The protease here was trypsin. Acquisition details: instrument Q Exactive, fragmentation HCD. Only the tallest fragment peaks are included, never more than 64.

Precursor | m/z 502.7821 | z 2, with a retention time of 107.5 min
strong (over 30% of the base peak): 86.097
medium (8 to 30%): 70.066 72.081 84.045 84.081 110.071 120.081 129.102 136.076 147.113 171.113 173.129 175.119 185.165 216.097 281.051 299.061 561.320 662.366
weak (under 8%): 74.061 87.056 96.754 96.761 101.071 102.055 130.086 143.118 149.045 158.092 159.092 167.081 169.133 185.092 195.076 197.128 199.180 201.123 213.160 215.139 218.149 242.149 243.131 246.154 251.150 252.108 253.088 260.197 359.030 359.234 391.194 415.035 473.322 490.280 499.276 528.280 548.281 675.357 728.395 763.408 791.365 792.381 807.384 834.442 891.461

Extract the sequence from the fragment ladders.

The precursor m/z of 502.7821 at charge 2+ translates to a neutral mass of 1003.550 Da.

With water plus a proton (19.018) as the starting point, the y ladder from the C-terminus reads:
y1 175.119: +156.101 = R
y2 246.154: +71.035 = A
y3 359.234: +113.080 = L/I
y4 490.280: +131.046 = M
y5 561.320: +71.040 = A
y6 662.366: +101.046 = T
y7 763.408: +101.042 = T
y8 834.442: +71.034 = A
y9 891.461: +57.019 = G
Beyond the last y ion, up to the whole peptide (MH+): 113.10 = L/I

b series, reading in from the N-terminus, initial value a proton (1.007):
b2 171.113: +170.106 = a mass that would fit A + V, or G + L/I
b3 242.149: +71.036 = A

The spectrum is assigned to LGATTAMIAR, calculated mass 1003.548 Da. The masses do not tell L from I, so that choice is not read from the ladders.

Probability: 0.99
Peak assignments: 175.119 y(1)+ | 246.154 y(2)+ | 359.234 y(3)+ | 490.280 y(4)+ | 561.320 y(5)+ | 662.366 y(6)+ | 763.408 y(7)+ | 834.442 y(8)+ | 891.461 y(9)+ | 171.113 b(2)+ | 242.149 b(3)+ | 158.092 y(1)-NH3+ | 143.118 a(2)+ | 74.061 imm. T | 86.097 imm. L/I